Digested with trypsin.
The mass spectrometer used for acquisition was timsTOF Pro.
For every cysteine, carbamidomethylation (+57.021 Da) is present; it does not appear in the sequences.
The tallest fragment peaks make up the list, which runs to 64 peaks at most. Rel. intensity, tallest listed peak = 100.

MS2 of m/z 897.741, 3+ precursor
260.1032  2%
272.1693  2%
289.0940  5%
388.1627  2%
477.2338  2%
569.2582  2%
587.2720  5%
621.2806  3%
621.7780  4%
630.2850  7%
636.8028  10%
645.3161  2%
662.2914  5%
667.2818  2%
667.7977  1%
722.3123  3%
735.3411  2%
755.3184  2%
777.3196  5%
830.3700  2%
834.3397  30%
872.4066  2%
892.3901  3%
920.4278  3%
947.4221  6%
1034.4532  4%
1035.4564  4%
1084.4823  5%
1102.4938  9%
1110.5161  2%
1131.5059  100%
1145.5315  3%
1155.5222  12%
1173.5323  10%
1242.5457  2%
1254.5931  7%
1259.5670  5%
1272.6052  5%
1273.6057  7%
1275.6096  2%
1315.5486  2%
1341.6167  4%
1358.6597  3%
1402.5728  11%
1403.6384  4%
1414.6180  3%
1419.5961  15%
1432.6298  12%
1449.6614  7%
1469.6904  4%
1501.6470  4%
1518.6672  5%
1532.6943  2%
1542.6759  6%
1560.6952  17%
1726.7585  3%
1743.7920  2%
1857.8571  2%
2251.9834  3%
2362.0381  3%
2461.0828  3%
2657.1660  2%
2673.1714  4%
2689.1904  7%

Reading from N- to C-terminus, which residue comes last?
The residue is arginine (R).

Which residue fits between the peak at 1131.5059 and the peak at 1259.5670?
The interval measures 128.0611 and matches glutamine (Q), residue mass 128.0586.

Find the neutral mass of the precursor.
2690.201 Da [(m/z − 1.00728) × 3].

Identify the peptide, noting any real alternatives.
ETVFIHCNTAVCQPSLGDTCEPR
Confidence: 99%

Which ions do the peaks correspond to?
int(VC) = 260.1032, y2 = 272.1693, int(CQ) = 289.0940, int(VCQ) = 388.1627, b4 = 477.2338, b10++ = 587.2720, y11-H2O++ = 621.2806, y11-NH3++ = 621.7780, y11++ = 630.2850, b11++ = 636.8028, y5 = 662.2914, y6 = 777.3196, y7 = 834.3397, b16-H2O++ = 920.4278, y8 = 947.4221, y9 = 1034.4532, y9 M+1 = 1035.4564, b9-H2O = 1084.4823, b9 = 1102.4938, y10 = 1131.5059, a10 = 1145.5315, b10-H2O = 1155.5222, b10 = 1173.5323, y11-NH3 = 1242.5457, b11-H2O = 1254.5931, y11 = 1259.5670, b11 = 1272.6052, b11 M+1 = 1273.6057, y12-NH3 = 1402.5728, b12-H2O = 1414.6180, y12 = 1419.5961, b12 = 1432.6298, y13-NH3 = 1501.6470, y13 = 1518.6672, a13 = 1532.6943, b13-H2O = 1542.6759, b13 = 1560.6952, b15-H2O = 1726.7585, b16 = 1857.8571, y20 = 2362.0381, y21 = 2461.0828

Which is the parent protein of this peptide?
Zona pellucida sperm-binding protein 4 (LOC115152082, A0A674D949, Salmo trutta), residues 471 to 493.

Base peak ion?
That peak, m/z 1131.5059, is y10: the last 10 residues (PSLGDTCEPR), charge 1+.

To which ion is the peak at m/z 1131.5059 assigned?
m/z 1131.5059 is identified as y10, representing the last 10 residues (PSLGDTCEPR), charge 1+.

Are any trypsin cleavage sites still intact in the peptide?
No, none.